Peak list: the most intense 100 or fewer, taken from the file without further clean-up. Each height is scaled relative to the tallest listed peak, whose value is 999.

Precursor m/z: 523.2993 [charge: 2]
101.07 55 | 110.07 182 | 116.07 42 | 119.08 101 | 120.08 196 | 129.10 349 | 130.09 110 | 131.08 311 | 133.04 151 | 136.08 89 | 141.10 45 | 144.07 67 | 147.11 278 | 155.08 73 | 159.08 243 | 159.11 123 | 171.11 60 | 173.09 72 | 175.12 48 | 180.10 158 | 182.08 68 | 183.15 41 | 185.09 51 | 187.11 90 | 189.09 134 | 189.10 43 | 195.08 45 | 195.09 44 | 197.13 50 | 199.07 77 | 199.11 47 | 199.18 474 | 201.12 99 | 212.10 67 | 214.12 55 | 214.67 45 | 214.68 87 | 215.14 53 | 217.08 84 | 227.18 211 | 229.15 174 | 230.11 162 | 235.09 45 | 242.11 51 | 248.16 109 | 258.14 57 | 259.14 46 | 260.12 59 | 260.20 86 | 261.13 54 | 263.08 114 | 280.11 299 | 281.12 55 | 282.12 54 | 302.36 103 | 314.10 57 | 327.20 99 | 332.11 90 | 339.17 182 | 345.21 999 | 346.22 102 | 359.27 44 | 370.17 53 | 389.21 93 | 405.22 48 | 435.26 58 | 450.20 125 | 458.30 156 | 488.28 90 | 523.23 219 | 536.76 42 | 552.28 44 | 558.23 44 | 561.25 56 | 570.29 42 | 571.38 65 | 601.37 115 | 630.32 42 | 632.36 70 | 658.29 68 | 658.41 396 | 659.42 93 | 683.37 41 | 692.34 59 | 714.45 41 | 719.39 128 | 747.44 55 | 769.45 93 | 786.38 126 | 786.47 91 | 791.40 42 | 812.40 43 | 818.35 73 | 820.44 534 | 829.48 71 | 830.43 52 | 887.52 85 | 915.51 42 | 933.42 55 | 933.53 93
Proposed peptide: SATQSIIPTK
Assignment confidence: 99%
Modifications: none
Monoisotopic mass: 1044.5815 Da
Explained intensity: 35%
Annotation:
mz,ion
147.11,y1
248.16,y2
345.21,y3
458.30,y4
571.38,y5
658.41,y6
786.47,y7
887.52,y8
159.08,b2
260.12,b3
129.10,y1-H2O
130.09,y1-NH3
327.20,y3-H2O
769.45,y7-NH3
435.26,y8-H2O(2+)
242.11,b3-H2O
370.17,b4-H2O
570.29,b6-H2O
683.37,b7-H2O
131.08,a2
101.07,Q immonium
346.22,y3+i
659.42,y6+i

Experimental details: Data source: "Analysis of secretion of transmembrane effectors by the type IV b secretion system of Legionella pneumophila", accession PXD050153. The analysed material came from Legionella pneumophila. Digestion: trypsin. Recorded with HCD fragmentation (instrument: Q Exactive).